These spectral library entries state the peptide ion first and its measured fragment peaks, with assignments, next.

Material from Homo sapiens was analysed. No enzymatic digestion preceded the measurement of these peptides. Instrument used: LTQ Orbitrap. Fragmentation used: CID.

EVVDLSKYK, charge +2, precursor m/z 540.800
531.7940 / 999 = p-H2O 2+
852.4808 / 122 = y7
753.4128 / 116 = y6
525.3019 / 87 = y4
638.3860 / 82 = y5
425.2022 / 56 = b4-H2O
426.7433 / 51 = y7 2+
507.1029 / 49
310.1751 / 40 = y2
523.1334 / 38
518.1760 / 36
201.1231 / 32 = a2
301.0576 / 31
496.1608 / 31
531.2914 / 27
523.2891 / 26
531.2374 / 26
523.2481 / 23
552.3040 / 22
183.1123 / 21
759.4109 / 21
598.8958 / 20
453.7423 / 20
522.7914 / 20
476.2782 / 20 = y8 2+
229.1174 / 19 = b2
868.5514 / 19
598.6092 / 18
475.2223 / 18
215.1024 / 18 = internal VD
377.2095 / 17 = y6 2+
584.0211 / 16
916.4778 / 16 = b8-H2O
558.8002 / 16
522.7111 / 15
599.0320 / 15
934.4881 / 14 = b8
522.3630 / 14
593.4941 / 14
303.0542 / 13
533.2844 / 13
484.2231 / 13
598.7512 / 13
475.2636 / 12
702.3909 / 12
519.5599 / 12
568.7150 / 12
645.3697 / 12
527.8164 / 12
567.7135 / 12
513.2457 / 12
549.9797 / 12
211.1075 / 12 = b2-H2O
525.2259 / 12
202.1071 / 11
598.4720 / 11
515.9247 / 11
530.3060 / 11
379.1969 / 11 = internal SKY
735.4035 / 11 = y6-H2O
438.2707 / 11 = y3
532.4380 / 11
341.2426 / 11
584.3249 / 11
Match confidence: 99%

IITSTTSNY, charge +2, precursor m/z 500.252
757.4451 / 999
434.2498 / 904
634.8101 / 806
369.2489 / 792
482.7359 / 740
434.7369 / 586
484.9869 / 544
817.4842 / 543
482.2424 / 512
491.2456 / 470 = p-H2O 2+
491.7713 / 451
469.7244 / 425
464.7222 / 405
242.1496 / 402
481.7773 / 380
484.2041 / 371 = y4
182.0811 / 358 = y1
773.3309 / 347 = y7
491.2868 / 333
516.3019 / 308 = b5
471.7970 / 297
383.1563 / 286 = y3
740.4044 / 282
420.2523 / 274
819.4183 / 265 = b8 isotope
818.4205 / 259 = b8
341.2534 / 248
561.2751 / 247
737.3573 / 215
425.2444 / 211
363.7902 / 208
471.7243 / 204
780.3784 / 196
617.3538 / 193 = b6
490.7802 / 191
423.5423 / 179
518.7543 / 178
519.6311 / 173
491.7361 / 168 = p-NH3 2+
518.7022 / 161
493.7350 / 160
528.0363 / 160
201.1237 / 156
478.2899 / 153
816.4805 / 146
768.4260 / 144
800.4150 / 140 = b8-H2O
490.7472 / 139
517.7313 / 138
801.4030 / 137 = b8-NH3
528.8164 / 137
493.5801 / 131
381.8001 / 130
539.5227 / 129
455.7536 / 124
487.4503 / 122
184.0733 / 122
328.2228 / 121 = b3
225.1232 / 121
372.1991 / 119
540.3506 / 118
397.7278 / 116
481.7223 / 116
585.2512 / 115 = y5
Match confidence: 99%

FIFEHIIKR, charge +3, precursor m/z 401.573
471.7785 / 999 = y7 2+
233.1642 / 233 = a2
385.1523 / 189
418.9942 / 136
528.3204 / 81 = y8 2+
261.1590 / 61 = b2
333.7231 / 60 = y5 2+
295.1022 / 59
369.1208 / 53
202.1069 / 41
120.0805 / 35 = imm F
515.8104 / 31
389.2391 / 27 = y6-H2O 2+
366.2196 / 23
384.2296 / 21
480.2899 / 20
382.7891 / 16
416.2966 / 14 = y3
175.1184 / 14 = y1
529.3801 / 14 = y4
356.7097 / 13
372.9300 / 11
385.2065 / 11 = b6-H2O 2+
478.9721 / 11
Match confidence: 99%